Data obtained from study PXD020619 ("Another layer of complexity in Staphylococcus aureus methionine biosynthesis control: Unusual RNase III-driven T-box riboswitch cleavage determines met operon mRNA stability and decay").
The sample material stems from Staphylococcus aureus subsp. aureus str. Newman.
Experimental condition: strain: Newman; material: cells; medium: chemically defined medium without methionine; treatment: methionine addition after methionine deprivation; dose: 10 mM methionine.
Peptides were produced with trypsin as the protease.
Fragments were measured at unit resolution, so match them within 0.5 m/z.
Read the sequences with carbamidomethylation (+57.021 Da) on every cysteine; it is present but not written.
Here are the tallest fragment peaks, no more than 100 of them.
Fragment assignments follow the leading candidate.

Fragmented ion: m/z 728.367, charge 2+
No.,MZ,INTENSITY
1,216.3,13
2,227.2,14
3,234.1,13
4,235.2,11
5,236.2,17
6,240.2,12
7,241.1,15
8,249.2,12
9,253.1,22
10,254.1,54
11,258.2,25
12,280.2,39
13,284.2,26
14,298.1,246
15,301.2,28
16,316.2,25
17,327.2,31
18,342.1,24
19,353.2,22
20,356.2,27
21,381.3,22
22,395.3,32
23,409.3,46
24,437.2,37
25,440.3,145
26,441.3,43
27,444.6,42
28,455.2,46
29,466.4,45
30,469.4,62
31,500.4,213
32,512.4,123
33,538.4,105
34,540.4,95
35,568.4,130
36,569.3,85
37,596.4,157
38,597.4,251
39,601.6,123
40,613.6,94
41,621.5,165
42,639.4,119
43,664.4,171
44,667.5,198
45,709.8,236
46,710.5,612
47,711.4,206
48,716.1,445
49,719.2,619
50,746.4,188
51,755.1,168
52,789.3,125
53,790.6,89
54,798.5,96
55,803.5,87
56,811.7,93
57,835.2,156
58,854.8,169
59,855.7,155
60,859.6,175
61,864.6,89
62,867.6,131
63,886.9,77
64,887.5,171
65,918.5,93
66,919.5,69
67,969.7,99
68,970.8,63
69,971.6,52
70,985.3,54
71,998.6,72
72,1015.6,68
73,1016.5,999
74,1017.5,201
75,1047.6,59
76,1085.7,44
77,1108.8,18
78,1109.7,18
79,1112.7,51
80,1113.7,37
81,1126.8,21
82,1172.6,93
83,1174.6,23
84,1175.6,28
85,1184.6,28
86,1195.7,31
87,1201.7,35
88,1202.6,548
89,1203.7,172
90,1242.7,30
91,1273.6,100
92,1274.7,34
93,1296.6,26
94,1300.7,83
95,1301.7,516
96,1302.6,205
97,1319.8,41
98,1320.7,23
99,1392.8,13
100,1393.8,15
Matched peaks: 254.1 y2 +VK[+8.0142]; 440.3 y3 +W; 789.3 y6 +GYE; 395.3 y6 2+; 918.5 y7 +E; 1047.6 y8 +E; 280.2 b2 +R[+10.0083]L; 409.3 b3 +E; 538.4 b4 +E; 667.5 b5 +E; 887.5 b7 +GY; 1016.5 b8 +E; 1202.6 b9 +W; 1301.7 b10 +V; 236.2 y2-H2O; 998.6 b8-H2O; 1184.6 b9-H2O; 381.3 a3; 639.4 a5; 1174.6 a9; 1273.6 a10; 719.2 precursor-H2O 2+; 441.3 y3 M+1; 919.5 y7 M+1; 1017.5 b8 M+1; 1203.7 b9 M+1; 1302.6 b10 M+1
Likeliest peptide: R[+10.0083]LEEEGYEWVK[+8.0142]
Assignment confidence: confident, 99%
Molecular formula: C53[13C]12H96N10[15N]6O21
Calculated mass: 1454.7161 Da
Matched intensity: 42%
Bonds covered: 8 of 10
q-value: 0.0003
From protein: FeS assembly ATPase SufC (sufC, A0A0H3K7Q2)
Protein's organism: Staphylococcus aureus